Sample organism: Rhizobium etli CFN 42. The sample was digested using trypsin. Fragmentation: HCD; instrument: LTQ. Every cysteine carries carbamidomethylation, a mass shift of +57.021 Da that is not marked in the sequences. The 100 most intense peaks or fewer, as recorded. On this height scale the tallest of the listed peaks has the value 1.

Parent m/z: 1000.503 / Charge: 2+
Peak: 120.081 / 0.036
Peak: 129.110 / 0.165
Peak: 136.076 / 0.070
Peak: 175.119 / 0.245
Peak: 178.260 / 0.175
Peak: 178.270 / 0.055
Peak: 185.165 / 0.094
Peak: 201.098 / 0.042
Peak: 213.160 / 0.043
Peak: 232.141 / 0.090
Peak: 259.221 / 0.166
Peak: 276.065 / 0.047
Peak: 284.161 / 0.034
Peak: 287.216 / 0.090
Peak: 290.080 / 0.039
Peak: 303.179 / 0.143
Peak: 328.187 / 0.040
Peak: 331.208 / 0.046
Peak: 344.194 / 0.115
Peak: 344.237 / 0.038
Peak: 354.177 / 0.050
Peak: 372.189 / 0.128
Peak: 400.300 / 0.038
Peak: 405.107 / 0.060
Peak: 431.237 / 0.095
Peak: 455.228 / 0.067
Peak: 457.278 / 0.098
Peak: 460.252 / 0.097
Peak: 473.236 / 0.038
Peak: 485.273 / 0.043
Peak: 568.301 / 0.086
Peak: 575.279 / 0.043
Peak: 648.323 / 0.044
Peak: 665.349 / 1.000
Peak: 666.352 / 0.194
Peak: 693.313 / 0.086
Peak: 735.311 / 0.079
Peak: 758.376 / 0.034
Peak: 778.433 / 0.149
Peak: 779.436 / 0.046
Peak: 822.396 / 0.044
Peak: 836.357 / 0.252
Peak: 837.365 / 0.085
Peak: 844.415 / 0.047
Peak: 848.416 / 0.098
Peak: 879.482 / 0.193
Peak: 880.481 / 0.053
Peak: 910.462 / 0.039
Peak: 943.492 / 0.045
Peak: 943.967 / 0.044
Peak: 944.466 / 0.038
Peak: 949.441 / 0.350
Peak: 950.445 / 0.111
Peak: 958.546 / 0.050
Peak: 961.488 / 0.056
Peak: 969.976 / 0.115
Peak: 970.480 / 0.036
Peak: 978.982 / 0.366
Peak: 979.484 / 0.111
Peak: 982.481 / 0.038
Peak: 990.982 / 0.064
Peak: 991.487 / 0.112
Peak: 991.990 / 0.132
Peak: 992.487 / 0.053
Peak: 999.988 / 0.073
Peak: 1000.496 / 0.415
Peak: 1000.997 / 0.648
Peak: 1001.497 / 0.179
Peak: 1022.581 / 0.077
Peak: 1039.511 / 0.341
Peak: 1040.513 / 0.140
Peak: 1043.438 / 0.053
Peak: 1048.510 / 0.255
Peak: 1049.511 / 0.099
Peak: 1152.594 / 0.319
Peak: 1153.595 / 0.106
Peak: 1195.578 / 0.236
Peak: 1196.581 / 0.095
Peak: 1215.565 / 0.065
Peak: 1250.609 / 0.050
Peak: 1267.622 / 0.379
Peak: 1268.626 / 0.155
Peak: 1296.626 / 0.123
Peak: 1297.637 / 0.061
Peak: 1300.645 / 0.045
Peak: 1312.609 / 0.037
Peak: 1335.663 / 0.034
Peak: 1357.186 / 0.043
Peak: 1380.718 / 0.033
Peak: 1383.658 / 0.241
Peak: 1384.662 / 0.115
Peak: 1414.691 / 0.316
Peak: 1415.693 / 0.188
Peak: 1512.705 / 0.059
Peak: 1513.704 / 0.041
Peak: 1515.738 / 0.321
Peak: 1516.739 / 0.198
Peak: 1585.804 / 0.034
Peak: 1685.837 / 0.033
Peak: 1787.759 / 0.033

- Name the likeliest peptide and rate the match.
  IGGSGLTFDLCTLPHQAGR
Probability: 99%

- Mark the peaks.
  665.35 y6
1267.62 y11
1039.51 y9
1515.74 y13
1152.59 y10
1414.69 y12
175.12 y1
1516.74 y13 M+1
666.35 y6 M+1
879.48 y8
1415.69 y12 M+1
1268.63 y11 M+1
778.43 y7
303.18 y3
1040.51 y9 M+1
372.19 b5
344.19 a5
1153.60 y10 M+1
457.28 a6
848.42 b9
431.24 y4
232.14 y2
568.30 y5
880.48 y8 M+1
354.18 b5-H2O
779.44 y7 M+1
943.49 b10-H2O
943.97 y18(2+)
648.32 y6-NH3
485.27 b6
944.47 y18(2+) M+1
120.08 imm(F)
1335.66 b13
758.38 y13(2+)
1685.84 y15
Looks chimeric with: IVDCESTFVITCDEGVR, 2+, precursor 1000.46. Ions: b2 213.16, b3 328.19, y3 331.21, y4 460.25, y5 575.28, y6 735.31, y7 836.36, y8 949.44, y9 1048.51, y10 1195.58, y11 1296.63, y12 1383.66, y13 1512.71, y15 1787.76